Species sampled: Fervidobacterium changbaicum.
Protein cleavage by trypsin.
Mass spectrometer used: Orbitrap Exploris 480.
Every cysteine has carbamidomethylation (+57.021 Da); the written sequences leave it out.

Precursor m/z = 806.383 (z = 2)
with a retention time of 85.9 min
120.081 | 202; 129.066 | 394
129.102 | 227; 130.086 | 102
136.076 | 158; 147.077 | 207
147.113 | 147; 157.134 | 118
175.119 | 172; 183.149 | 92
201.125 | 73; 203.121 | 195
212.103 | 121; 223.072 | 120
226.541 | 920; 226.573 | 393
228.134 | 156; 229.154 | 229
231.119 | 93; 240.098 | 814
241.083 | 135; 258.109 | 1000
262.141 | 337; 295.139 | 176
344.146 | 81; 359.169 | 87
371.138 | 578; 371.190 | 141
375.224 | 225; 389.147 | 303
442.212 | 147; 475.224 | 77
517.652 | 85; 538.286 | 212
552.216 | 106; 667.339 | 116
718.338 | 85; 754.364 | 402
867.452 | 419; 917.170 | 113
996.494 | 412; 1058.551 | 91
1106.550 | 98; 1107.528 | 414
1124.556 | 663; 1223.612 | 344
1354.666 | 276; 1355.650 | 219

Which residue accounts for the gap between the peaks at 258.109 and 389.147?
The match is methionine (M): gap 131.038, residue mass 131.040.

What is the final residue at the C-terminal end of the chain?
Lysine, written K.

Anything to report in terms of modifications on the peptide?
Nope.

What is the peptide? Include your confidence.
{"EQMVQELSEYLDK": 0.99}

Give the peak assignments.
129.102 y1-H2O | 130.086 y1-NH3 | 136.076 imm Y | 147.113 y1 | 201.125 internal LS | 203.121 internal MV-CO | 228.134 internal VQ | 231.119 internal MV | 240.098 b2-H2O | 241.083 b2-NH3 | 258.109 b2 | 262.141 y2 | 371.138 b3-H2O | 375.224 y3 | 389.147 b3 | 538.286 y4 | 667.339 y5 | 754.364 y6 | 867.452 y7 | 996.494 y8 | 1106.550 y9-H2O | 1107.528 y9-NH3 | 1124.556 y9 | 1223.612 y10 | 1354.666 y11

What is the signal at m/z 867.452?
The ion y7 accounts for m/z 867.452: the last 7 residues (LSEYLDK), charge 1+.

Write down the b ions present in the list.
b2 and b3.

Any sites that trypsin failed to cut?
Zero.